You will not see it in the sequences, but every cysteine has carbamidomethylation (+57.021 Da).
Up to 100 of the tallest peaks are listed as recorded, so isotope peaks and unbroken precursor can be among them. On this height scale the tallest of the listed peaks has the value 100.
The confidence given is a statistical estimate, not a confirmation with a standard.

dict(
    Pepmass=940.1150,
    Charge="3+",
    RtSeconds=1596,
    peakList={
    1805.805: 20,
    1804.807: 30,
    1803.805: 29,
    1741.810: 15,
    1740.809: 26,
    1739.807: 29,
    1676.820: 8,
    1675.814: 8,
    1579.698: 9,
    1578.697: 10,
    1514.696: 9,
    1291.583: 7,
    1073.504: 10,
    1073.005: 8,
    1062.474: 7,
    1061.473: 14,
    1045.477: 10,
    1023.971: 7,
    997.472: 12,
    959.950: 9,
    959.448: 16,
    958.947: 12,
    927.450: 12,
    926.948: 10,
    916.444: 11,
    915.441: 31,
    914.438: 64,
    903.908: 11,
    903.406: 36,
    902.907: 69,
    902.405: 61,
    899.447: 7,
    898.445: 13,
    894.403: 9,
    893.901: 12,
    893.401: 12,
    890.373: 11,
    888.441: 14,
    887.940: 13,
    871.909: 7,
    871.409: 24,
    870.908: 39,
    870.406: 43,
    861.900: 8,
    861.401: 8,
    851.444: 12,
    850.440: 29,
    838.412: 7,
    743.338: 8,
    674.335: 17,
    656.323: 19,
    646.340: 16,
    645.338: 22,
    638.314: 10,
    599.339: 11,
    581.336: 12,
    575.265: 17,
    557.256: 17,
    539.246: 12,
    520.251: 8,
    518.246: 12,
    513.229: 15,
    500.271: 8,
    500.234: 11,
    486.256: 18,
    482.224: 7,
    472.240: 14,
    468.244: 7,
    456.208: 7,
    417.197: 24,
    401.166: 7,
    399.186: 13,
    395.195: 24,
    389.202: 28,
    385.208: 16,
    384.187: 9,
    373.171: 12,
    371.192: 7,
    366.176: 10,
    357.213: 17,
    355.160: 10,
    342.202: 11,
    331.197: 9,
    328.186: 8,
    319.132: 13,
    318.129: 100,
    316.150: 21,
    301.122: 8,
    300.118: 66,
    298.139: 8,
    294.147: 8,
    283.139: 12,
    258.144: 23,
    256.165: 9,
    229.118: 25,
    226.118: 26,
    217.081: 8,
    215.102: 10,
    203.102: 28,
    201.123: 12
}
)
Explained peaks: 201.123 (int VT) | 203.102 (b2+) | 215.102 (int DV) | 217.081 (int TD) | 226.118 (int PQ) | 229.118 (int VE) | 256.165 (int GVV) | 258.144 (int VTG) | 283.139 (int PQG) | 294.147 (y2+) | 298.139 (int TDV-H2O) | 300.118 (b3-H2O+) | 301.122 (b3-H2O+ iso1) | 316.150 (int TDV) | 318.129 (b3+) | 319.132 (b3+ iso1) | 328.186 (int VVE) | 331.197 (y3-CH4SO+) | 342.202 (int VEL) | 357.213 (int VTGV) | 366.176 (int DHI) | 373.171 (int DVTG) | 384.187 (int PQGT) | 385.208 (int GVVE) | 389.202 (a4+) | 395.195 (y3+) | 399.186 (b4-H2O+) | 417.197 (b4+) | 468.244 (int ELPQ) | 500.234 (b5-H2O+) | 513.229 (int PQGTE) | 518.246 (b5+) | 520.251 (int PGDHI) | 557.256 (b6-H2O+) | 575.265 (b6+) | 581.336 (y5-CH4SO+) | 645.338 (y5+) | 646.340 (a7+) | 656.323 (b7-H2O+) | 674.335 (b7+) | 743.338 (y6-NH3+) | 850.440 (y8-CH4SO+) | 851.444 (y8-CH4SO+ iso1) | 870.406 (y16-CH4SO++) | 870.908 (y16-CH4SO++ iso1) | 871.409 (y16-CH4SO++ iso2) | 871.909 (y16-CH4SO++ iso3) | 893.401 (y16-H2O++) | 893.901 (y16-H2O++ iso1) | 894.403 (y16-H2O++ iso2) | 902.405 (y16++) | 902.907 (y16++ iso1) | 903.406 (y16++ iso2) | 903.908 (y16++ iso3) | 914.438 (y8+) | 915.441 (y8+ iso1) | 916.444 (y8+ iso2) | 926.948 (y17-CH4SO++) | 927.450 (y17-CH4SO++ iso1) | 958.947 (y17++) | 959.448 (y17++ iso1) | 959.950 (y17++ iso2) | 997.472 (y9-CH4SO+) | 1061.473 (y9+) | 1062.474 (y9+ iso1) | 1073.005 (y19++) | 1073.504 (y19++ iso1) | 1291.583 (y11+) | 1514.696 (y14-CH4SO+) | 1578.697 (y14+) | 1579.698 (y14+ iso1) | 1739.807 (y16-CH4SO+) | 1740.809 (y16-CH4SO+ iso1) | 1741.810 (y16-CH4SO+ iso2) | 1803.805 (y16+) | 1804.807 (y16+ iso1) | 1805.805 (y16+ iso2)
Proposed sequence: TTDVTGVVELPQGTEMVM[+15.9949]PGDHITM[+15.9949]K
Certainty: 75%
Alternative assignments: TTDVTGVVELPQGTEM[+15.9949]VMPGDHITM[+15.9949]K 25%
Positional isomers that this scan does not fully resolve.
From protein: Elongation factor Tu (tuf, A3DJ00)
Taxon: Acetivibrio thermocellus
Precursor neutral mass: 2817.323 Da

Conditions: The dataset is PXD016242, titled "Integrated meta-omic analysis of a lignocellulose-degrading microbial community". The peptides result from digestion with trypsin. Instrument used: Q Exactive. Fragmentation used: HCD.